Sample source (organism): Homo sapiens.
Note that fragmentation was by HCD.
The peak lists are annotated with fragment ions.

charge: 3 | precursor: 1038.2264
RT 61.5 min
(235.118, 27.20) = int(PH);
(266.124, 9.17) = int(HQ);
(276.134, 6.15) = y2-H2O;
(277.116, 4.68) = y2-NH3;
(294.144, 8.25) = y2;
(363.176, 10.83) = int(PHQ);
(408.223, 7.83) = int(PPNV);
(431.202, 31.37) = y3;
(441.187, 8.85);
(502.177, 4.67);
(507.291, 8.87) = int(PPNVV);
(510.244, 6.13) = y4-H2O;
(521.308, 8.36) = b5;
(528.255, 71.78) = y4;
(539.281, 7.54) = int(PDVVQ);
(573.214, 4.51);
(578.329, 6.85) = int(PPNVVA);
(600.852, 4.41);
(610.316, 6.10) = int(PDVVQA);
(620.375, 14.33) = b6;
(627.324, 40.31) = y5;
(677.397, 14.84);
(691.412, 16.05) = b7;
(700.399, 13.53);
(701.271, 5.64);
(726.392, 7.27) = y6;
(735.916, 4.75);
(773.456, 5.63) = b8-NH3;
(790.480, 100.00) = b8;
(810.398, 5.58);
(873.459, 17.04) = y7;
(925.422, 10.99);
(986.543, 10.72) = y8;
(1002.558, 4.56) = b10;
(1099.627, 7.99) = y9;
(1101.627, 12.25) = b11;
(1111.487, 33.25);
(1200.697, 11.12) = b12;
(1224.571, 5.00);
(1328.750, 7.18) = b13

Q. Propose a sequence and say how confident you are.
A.
1) LPPNVVAVPDVVQAAEDADILIFVVPHQF 0.99

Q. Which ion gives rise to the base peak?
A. The identity of the m/z 790.480 peak is b8: the first 8 residues (LPPNVVAV), charge 1+.

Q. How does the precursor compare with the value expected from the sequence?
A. The calculated m/z is 1038.2288, so the error is -2.3 ppm.

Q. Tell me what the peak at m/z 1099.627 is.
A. The peak at m/z 1099.627 is the ion y9, which here means the last 9 residues (LIFVVPHQF), charge 1+.